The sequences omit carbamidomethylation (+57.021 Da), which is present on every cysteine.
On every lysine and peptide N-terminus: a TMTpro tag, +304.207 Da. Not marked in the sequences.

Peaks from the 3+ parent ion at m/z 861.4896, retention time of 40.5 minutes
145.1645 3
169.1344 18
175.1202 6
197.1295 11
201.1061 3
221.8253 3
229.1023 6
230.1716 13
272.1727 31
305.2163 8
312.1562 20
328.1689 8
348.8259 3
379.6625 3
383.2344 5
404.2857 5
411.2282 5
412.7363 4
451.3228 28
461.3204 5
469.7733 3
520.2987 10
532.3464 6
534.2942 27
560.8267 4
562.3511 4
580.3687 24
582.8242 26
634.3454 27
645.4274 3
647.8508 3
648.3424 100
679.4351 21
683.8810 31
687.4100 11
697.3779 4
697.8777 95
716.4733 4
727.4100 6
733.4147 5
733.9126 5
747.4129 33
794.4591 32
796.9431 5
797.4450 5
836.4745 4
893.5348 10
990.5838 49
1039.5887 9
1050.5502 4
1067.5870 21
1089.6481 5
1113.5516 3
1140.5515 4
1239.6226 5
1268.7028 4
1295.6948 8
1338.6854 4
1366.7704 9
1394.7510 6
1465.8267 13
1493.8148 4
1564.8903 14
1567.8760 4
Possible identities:
* RPEGPPEPMVVVPVDVEK [0.99]
Theoretical neutral mass: 2581.4435 Da; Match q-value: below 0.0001; Source protein: Protein-tyrosine kinase 2-beta (Ptk2b, Q9QVP9); Location: 18-35; Protein's organism: Mus musculus; Observed mass: 2581.447 Da; Order not fixed by the main ion series: P2-E3, G4-P6
Annotated peaks: b9++ = 648.3424; b10++ = 697.8777; y6 = 990.5838; b11++ = 747.4129; y4 = 794.4591; y1 = 451.3228; b7++ = 534.2942; b8++ = 582.8242; y2 = 580.3687; y3 = 679.4351; b7 = 1067.5870; int PVD = 312.1562; int VP-CO = 169.1344; a11 = 1465.8267; int VP = 197.1295; b3 = 687.4100; y5 = 893.5348; a7 = 1039.5887; b9 = 1295.6948; int PMV = 328.1689; tag ion = 305.2163; b10 = 1394.7510; int PM = 229.1023; b4-NH3 = 727.4100; b1 = 461.3204; int VPVD = 411.2282; b12++ 13C = 797.4450; y7 = 1089.6481; b12++ = 796.9431; b11 = 1493.8148; b5-NH3++ = 412.7363; y2-H2O = 562.3511; b13-H2O++ = 836.4745; b7-NH3 = 1050.5502; b6++ = 469.7733; int PM-CO = 201.1061

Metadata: The origin of the sample is Mus musculus. Sample conditions: material: medial prefrontal cortex. Enzymatic digestion was performed using trypsin. Instrument of acquisition: Orbitrap Fusion Lumos.